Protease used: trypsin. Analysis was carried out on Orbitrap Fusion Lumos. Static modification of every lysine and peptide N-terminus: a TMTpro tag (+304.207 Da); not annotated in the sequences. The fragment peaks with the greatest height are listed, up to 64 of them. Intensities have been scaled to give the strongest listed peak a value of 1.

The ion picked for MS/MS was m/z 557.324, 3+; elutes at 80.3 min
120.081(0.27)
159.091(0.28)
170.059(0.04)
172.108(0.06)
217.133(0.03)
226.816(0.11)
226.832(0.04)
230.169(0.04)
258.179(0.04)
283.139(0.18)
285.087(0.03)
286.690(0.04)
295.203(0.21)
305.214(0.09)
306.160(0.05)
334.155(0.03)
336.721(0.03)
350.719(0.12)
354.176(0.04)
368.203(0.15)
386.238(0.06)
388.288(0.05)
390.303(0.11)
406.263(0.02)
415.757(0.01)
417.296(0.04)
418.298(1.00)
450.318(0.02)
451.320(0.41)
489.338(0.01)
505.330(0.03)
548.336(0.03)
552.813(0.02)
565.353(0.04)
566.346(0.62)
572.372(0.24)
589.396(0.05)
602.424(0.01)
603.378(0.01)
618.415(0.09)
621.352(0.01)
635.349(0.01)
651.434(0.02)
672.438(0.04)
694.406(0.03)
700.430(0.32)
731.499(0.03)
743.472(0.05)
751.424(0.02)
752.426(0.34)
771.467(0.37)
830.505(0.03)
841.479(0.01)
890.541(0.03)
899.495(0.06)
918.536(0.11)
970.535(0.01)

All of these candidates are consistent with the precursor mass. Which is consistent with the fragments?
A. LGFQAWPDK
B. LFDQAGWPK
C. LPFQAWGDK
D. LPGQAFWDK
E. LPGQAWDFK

The peptide is LPGQAFWDK (D). A count of matched b and y ions gives 3 for A, 2 for B, 3 for C, 10 for D and 7 for E.

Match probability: 0.99
Annotated peaks: {"immonium F": 120.081, "immonium W": 159.091, "internal PGQ": 283.139, "whole tag": 305.214, "internal FW-CO": 306.160, "internal FW": 334.155, "internal PGQA": 354.176, "y_3-NH3++": 368.203, "a_1": 390.303, "b_1": 418.298, "y_1": 451.320, "y_2-H2O": 548.336, "y_2": 566.346, "b_3": 572.372, "a_4": 672.438, "b_4": 700.430, "a_5": 743.472, "y_3": 752.426, "b_5": 771.467, "a_6": 890.541, "y_4": 899.495, "b_6": 918.536, "y_5": 970.535}